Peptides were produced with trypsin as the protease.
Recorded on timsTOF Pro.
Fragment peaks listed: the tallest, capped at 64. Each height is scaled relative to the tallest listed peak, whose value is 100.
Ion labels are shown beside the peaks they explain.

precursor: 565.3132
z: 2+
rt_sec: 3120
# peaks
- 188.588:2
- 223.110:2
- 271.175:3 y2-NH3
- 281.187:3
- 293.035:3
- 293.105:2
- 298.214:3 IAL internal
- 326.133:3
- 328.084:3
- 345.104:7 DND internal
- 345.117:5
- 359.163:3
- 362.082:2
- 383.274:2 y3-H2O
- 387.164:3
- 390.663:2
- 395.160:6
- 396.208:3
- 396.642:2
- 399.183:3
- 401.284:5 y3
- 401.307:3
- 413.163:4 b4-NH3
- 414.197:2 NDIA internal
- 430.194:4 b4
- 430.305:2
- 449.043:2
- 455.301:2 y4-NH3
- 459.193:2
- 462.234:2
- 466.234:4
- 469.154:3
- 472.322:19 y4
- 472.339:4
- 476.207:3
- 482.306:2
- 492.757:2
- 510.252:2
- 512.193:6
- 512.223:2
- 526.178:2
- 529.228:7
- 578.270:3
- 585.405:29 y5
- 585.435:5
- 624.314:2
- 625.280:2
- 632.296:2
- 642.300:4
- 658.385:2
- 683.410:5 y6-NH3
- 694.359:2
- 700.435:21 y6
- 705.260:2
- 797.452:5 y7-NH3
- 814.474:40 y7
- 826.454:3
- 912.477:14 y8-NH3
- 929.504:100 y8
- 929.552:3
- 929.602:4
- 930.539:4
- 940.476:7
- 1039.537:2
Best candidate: TVDNDIALLR (almost certain)
PTMs: none | Molecular formula: C48H84N14O17 | Monoisotopic mass: 1128.6139 Da | Error: -1.8 ppm | Intensity explained: 65% | Bonds covered: 6 of 9